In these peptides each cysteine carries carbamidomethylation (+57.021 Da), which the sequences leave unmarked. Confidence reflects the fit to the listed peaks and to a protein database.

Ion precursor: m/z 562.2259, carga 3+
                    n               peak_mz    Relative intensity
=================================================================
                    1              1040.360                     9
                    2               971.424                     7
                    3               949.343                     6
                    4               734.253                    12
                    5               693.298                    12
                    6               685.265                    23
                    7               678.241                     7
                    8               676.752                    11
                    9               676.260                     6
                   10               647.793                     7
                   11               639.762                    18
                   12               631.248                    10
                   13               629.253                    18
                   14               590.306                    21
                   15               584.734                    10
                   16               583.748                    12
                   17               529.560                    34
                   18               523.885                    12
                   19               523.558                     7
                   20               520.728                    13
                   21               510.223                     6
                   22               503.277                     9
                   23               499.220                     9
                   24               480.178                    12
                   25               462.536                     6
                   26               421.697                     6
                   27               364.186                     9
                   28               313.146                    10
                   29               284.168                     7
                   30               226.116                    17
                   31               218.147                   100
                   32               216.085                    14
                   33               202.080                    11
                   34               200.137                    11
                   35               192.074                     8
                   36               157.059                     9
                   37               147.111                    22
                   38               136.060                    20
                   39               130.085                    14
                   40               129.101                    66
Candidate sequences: {"SNKGCS[Phospho]EDHSGLDAK": "confident"}
Mods: phosphorylation on S6; Calculated mass: 1683.6560 Da; Intensity explained: 65%; Bond coverage: 9 of 14; Protein match: Protein PRRC2B (PRRC2B, Q5JSZ5); Position in protein: 1180-1194; Order not fixed by the main ion series: S1-N2, G4-S6, G11-D13
Fragment matches: 147.111 y1, 218.147 y2, 503.277 y5, 590.306 y6, 364.186 y7++, 421.697 y8++, 971.424 y9, 678.241 y12++, 202.080 b2, 734.253 b13++, 129.101 y1-H2O, 130.085 y1-NH3, 200.137 y2-H2O, 520.728 y10-H3PO4++, 629.253 y12-H3PO4++, 693.298 y13-H3PO4++, 313.146 b3-NH3, 685.265 b13-H3PO4++, 529.560 parent-H3PO4+++

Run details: Organism of origin: Homo sapiens. Instrument for these spectra: Orbitrap Fusion.